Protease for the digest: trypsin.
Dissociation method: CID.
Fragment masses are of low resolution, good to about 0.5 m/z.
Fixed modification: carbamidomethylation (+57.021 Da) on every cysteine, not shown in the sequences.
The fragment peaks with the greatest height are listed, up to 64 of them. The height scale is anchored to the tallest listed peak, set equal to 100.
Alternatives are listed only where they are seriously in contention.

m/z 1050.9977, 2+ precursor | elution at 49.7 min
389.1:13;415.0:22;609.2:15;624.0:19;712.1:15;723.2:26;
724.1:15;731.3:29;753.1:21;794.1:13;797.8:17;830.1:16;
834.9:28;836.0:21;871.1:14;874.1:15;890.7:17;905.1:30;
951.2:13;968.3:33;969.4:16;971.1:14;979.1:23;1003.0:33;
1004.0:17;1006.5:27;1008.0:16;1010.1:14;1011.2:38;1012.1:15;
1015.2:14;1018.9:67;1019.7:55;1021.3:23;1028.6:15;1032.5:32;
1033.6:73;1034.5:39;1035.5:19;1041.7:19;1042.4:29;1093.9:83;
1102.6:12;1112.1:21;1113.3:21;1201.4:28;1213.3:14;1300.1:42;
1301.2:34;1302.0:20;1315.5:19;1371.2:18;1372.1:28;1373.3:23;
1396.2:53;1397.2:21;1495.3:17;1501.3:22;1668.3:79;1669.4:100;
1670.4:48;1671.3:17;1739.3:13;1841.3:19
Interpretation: LM(+15.99)TAPAEASTGSSSANWLYK (high, 90%)
Mods: oxidation on M2; Precursor error: -1.2 ppm; Cleavages seen: 6 of 19; Precursor neutral mass: 2099.981 Da; Order not fixed by the main ion series: L1-A4, P5-S9, T10-S12, W17-K20
Marked peaks:
968.3,y8
834.9,y16++
723.2,y5
415.0,b4-H2O
1041.7,prec-H2O++
969.4,y8 isotope
712.1,b7-H2O
609.2,y4
724.1,y5 isotope
1213.3,y11
951.2,y8-NH3
794.1,y6